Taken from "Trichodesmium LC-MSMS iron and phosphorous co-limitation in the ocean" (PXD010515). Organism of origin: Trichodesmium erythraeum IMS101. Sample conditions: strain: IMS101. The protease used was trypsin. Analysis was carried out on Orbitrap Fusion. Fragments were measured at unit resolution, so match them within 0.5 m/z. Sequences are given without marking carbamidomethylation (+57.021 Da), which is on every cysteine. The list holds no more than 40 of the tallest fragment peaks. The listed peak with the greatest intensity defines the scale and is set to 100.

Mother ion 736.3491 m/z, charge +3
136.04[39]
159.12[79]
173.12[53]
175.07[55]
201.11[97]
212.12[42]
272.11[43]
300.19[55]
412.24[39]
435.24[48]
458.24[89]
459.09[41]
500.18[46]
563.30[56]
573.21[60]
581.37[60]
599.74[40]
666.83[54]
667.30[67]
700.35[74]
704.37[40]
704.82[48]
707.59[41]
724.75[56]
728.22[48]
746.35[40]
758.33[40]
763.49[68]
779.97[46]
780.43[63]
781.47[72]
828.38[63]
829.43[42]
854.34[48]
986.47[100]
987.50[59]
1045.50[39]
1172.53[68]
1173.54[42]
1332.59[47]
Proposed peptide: AELWLFDCGEGTQHQFLR
Confidence in the match: almost certain
Elemental formula: C99H143N27O29S; Calculated monoisotopic mass: 2206.0266 Da; Precursor error: -0.5 ppm; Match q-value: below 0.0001; Taxon: Trichodesmium erythraeum; Neutral mass: 2206.025 Da
Assigned peaks:
136.04[39] [?]
159.12[79] [imm W]
173.12[53] [a2+]
175.07[55] [y1+]
201.11[97] [b2+]
212.12[42] [?]
272.11[43] [?]
300.19[55] [?]
412.24[39] [?]
435.24[48] [y3+]
458.24[89] [?]
459.09[41] [?]
500.18[46] [b4+]
563.30[56] [y4+]
573.21[60] [?]
581.37[60] [?]
599.74[40] [?]
666.83[54] [?]
667.30[67] [y11++]
700.35[74] [y5+]
704.37[40] [?]
704.82[48] [?]
707.59[41] [?]
724.75[56] [y12++]
728.22[48] [?]
746.35[40] [?]
758.33[40] [?]
763.49[68] [?]
779.97[46] [?]
780.43[63] [?]
781.47[72] [?]
828.38[63] [y6+]
829.43[42] [y6+ M+1]
854.34[48] [y14++]
986.47[100] [y8+]
987.50[59] [y8+ M+1]
1045.50[39] [?]
1172.53[68] [y10+]
1173.54[42] [y10+ M+1]
1332.59[47] [y11+]